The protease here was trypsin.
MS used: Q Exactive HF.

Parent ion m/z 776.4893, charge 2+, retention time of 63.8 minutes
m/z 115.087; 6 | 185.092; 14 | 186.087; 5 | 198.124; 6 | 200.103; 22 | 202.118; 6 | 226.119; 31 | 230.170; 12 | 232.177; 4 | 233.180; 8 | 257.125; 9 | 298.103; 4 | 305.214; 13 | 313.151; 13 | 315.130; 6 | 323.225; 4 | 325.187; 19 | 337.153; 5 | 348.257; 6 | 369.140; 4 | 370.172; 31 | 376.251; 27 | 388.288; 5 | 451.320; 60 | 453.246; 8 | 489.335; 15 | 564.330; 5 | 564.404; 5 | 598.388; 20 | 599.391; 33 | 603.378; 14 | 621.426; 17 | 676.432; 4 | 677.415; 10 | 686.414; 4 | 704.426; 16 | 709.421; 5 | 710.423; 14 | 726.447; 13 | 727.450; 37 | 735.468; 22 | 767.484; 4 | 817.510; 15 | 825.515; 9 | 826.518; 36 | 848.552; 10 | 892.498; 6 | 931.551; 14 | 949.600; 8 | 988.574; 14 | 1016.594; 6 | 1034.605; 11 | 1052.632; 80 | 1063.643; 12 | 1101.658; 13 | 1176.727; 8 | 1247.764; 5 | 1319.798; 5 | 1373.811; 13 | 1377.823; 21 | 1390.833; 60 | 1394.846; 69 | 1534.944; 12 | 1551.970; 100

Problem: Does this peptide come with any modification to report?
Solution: Yes, the peptide has a TMTpro tag on the N-terminus and a TMTpro tag on K9.

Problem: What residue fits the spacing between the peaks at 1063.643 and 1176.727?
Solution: The distance between the peaks is 113.084, which fits the residue mass of leucine or isoleucine (L/I), 113.084.

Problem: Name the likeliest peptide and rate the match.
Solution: (+304.21)-AINTLNGLK(+304.21) - 99%

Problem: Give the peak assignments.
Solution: 305.214 = intact tag, 348.257 = a1, 376.251 = b1, 451.320 = y1, 489.335 = b2, 564.404 = y2, 603.378 = b3, 621.426 = y3, 676.432 = a4, 686.414 = b4-H2O, 704.426 = b4, 735.468 = y4, 767.484 = prec-H2O++, 817.510 = b5, 848.552 = y5, 931.551 = b6, 949.600 = y6, 988.574 = b7, 1063.643 = y7, 1101.658 = b8, 1176.727 = y8, 1551.970 = prec

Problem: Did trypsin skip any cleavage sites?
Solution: Missed sites: 0.

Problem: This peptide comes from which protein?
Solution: ELAV-like protein (Elavl3, A0A8I6ATM0), residues 258 to 266.